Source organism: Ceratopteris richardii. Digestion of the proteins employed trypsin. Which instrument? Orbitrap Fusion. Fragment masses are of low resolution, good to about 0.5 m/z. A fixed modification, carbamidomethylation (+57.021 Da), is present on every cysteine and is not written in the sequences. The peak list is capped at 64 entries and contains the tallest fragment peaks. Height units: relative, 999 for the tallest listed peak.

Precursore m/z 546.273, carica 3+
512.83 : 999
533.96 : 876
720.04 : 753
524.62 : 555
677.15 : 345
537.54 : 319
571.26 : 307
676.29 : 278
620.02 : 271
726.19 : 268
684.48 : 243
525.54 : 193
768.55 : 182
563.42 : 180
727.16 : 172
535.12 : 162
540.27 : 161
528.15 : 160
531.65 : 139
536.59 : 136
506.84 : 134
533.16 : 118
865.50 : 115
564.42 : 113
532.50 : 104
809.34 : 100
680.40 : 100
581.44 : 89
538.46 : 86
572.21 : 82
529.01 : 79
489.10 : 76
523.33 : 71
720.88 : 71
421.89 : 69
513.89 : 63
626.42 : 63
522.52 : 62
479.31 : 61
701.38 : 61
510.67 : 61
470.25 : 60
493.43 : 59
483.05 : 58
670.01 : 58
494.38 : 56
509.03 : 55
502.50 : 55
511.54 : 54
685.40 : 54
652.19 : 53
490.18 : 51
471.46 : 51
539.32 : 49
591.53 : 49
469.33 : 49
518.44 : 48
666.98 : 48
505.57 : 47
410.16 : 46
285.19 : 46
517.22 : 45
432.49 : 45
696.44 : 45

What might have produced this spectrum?
TPAGEDEKEVSSLFK
Estimated confidence: very strong, 99%

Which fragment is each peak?
y5 581.44
y6 680.40
y7 809.34
y8++ 469.33
y9++ 533.96
y10++ 591.53
y12++ 684.48
y13++ 720.04
y14++ 768.55
y14+++ 512.83
b6 571.26
b9++ 479.31
b11-H2O++ or y5-H2O 563.42

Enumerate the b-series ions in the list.
b6 and b9.